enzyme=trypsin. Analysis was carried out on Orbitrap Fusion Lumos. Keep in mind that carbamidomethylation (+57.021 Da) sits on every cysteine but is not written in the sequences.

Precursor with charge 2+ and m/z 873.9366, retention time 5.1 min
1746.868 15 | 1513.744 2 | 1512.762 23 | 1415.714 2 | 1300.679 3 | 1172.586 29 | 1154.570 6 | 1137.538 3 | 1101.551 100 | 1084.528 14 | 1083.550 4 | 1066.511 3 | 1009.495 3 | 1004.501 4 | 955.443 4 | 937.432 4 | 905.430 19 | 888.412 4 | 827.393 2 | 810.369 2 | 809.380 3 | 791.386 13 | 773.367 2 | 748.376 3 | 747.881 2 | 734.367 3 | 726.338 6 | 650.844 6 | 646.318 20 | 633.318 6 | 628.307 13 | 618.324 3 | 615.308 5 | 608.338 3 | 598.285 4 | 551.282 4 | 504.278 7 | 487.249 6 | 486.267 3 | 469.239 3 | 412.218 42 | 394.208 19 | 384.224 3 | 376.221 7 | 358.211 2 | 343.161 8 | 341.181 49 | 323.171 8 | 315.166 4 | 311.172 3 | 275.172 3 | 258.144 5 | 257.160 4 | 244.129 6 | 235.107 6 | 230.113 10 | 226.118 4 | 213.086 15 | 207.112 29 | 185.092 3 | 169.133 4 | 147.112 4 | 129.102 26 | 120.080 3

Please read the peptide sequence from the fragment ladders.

Precursor at m/z 873.9366 and 2+, hence neutral mass 1745.859 Da.

y-ion ladder, read starting at the C-terminus, from H2O plus a proton (19.018):
y1 147.112: +128.094 = K
y2 275.172: +128.060 = Q
y3 376.221: +101.049 = T
y4 504.278: +128.057 = Q
y5 633.318: +129.040 = E
y6 734.367: +101.049 = T
y7 791.386: +57.019 = G
y8 905.430: +114.044 = N
y9 1004.501: +99.071 = V
y10 1101.551: +97.050 = P
y11 1172.586: +71.035 = A
y12 1300.679: +128.093 = K
y13 1415.714: +115.035 = D
y14 1512.762: +97.048 = P
Between the last y ion and the whole peptide (MH+): 234.10 = a mass that would fit A + Y, or F + S, or H + P

b series, N-terminal end first, starting from the mass of a proton (1.007):
b2 235.107: +234.100 = a mass that would fit A + Y, or F + S, or H + P
b 646.318: +411.211 = a gap that this step does not resolve

Putting the steps together: [234.100]PDKAPVNGTEQTQK. This is not a full sequence.

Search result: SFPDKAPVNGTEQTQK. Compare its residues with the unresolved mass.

234.100 = SF (calculated 234.100)
Its calculated mass is 1745.858 Da, and the precursor gives 1745.859.

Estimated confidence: 99%
Peak annotations:
- F immonium, 120.08
- y1-18, 129.10
- y1, 147.11
- int(PD-28), 185.09
- a2, 207.11
- int(PD), 213.09
- int(QT), 230.11
- b2, 235.11
- int(DK), 244.13
- y2-18, 257.16
- y2-17, 258.14
- y2, 275.17
- int(PVN), 311.17
- int(DKA), 315.17
- int(PDK), 341.18
- y3-18, 358.21
- y3, 376.22
- int(PDKA), 412.22
- int(PVNGT), 469.24
- y4-18, 486.27
- y4-17, 487.25
- y4, 504.28
- y10^2, 551.28
- int(PVNGTE), 598.29
- int(PDKAPV), 608.34
- y5-18, 615.31
- a6, 618.32
- b6-18, 628.31
- y5, 633.32
- b6, 646.32
- y12^2, 650.84
- b7-17, 726.34
- y6, 734.37
- y14-18^2, 747.88
- y14-17^2, 748.38
- y7-18, 773.37
- y7, 791.39
- y8-17, 888.41
- y8, 905.43
- y9, 1004.50
- y10-18, 1083.55
- y10-17, 1084.53
- y10, 1101.55
- y11-18, 1154.57
- y11, 1172.59
- y12, 1300.68
- y13, 1415.71
- y14, 1512.76
- prec, 1746.87